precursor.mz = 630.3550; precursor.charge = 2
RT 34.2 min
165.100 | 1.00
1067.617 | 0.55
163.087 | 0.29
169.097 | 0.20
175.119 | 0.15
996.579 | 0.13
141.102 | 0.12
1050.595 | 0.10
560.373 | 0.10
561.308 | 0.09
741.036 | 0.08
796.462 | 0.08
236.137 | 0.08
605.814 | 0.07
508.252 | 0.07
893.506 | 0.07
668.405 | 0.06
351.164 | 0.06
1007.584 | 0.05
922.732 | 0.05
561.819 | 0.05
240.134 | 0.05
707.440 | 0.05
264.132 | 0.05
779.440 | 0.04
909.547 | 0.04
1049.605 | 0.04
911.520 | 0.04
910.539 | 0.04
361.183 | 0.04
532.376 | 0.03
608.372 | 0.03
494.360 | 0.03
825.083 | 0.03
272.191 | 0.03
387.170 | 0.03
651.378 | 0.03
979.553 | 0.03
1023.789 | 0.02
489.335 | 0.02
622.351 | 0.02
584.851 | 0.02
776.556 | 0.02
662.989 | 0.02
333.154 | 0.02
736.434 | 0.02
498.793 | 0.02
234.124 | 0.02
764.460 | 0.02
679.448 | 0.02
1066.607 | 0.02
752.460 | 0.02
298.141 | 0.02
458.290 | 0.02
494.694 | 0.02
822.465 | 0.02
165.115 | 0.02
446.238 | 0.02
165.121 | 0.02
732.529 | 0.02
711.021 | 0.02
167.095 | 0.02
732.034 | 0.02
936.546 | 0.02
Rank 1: (+32.06)-C(+57.02)ASIQK(+32.06)FGER (0.45) or (+32.06)-C(+57.02)ASLQK(+32.06)FGER (0.45)
Observed mass: 1258.695 Da
Annotated peaks for the leading candidate:
165.100 | 1.00 = a1
1067.617 | 0.55 = y9
163.087 | 0.29 = n/a
169.097 | 0.20 = n/a
175.119 | 0.15 = y1
996.579 | 0.13 = y8
141.102 | 0.12 = n/a
1050.595 | 0.10 = y9-NH3
560.373 | 0.10 = n/a
561.308 | 0.09 = n/a
741.036 | 0.08 = n/a
796.462 | 0.08 = y6
236.137 | 0.08 = a2
605.814 | 0.07 = n/a
508.252 | 0.07 = y4
893.506 | 0.07 = n/a
668.405 | 0.06 = y5
351.164 | 0.06 = b3
1007.584 | 0.05 = n/a
922.732 | 0.05 = n/a
561.819 | 0.05 = n/a
240.134 | 0.05 = n/a
707.440 | 0.05 = n/a
264.132 | 0.05 = b2
779.440 | 0.04 = y6-NH3
909.547 | 0.04 = y7
1049.605 | 0.04 = y9-H2O
911.520 | 0.04 = n/a
910.539 | 0.04 = n/a
361.183 | 0.04 = y3
532.376 | 0.03 = n/a
608.372 | 0.03 = n/a
494.360 | 0.03 = n/a
825.083 | 0.03 = n/a
272.191 | 0.03 = n/a
387.170 | 0.03 = n/a
651.378 | 0.03 = y5-NH3
979.553 | 0.03 = y8-NH3
1023.789 | 0.02 = n/a
489.335 | 0.02 = SIQK(+32.06) internal
622.351 | 0.02 = n/a
584.851 | 0.02 = n/a
776.556 | 0.02 = n/a
662.989 | 0.02 = n/a
333.154 | 0.02 = b3-H2O
736.434 | 0.02 = n/a
498.793 | 0.02 = y8²⁺
234.124 | 0.02 = n/a
764.460 | 0.02 = n/a
679.448 | 0.02 = n/a
1066.607 | 0.02 = n/a
752.460 | 0.02 = b6
298.141 | 0.02 = n/a
458.290 | 0.02 = n/a
494.694 | 0.02 = n/a
822.465 | 0.02 = n/a
165.115 | 0.02 = n/a
446.238 | 0.02 = b4-H2O
165.121 | 0.02 = n/a
732.529 | 0.02 = n/a
711.021 | 0.02 = n/a
167.095 | 0.02 = n/a
732.034 | 0.02 = n/a
936.546 | 0.02 = n/a

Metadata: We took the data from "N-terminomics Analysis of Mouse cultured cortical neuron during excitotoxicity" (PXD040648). Sample origin: Mus musculus. Sample details: strain: C57BL/6; material: primary cortical neurons (embryonic, 7 days in vitro); medium: neurobasal medium with B27; extract: N-terminal peptide enrichment (TAILS); fraction: fraction 2. Cleavage enzyme: trypsin. Fragmentation was carried out by HCD, with LTQ Orbitrap as the instrument.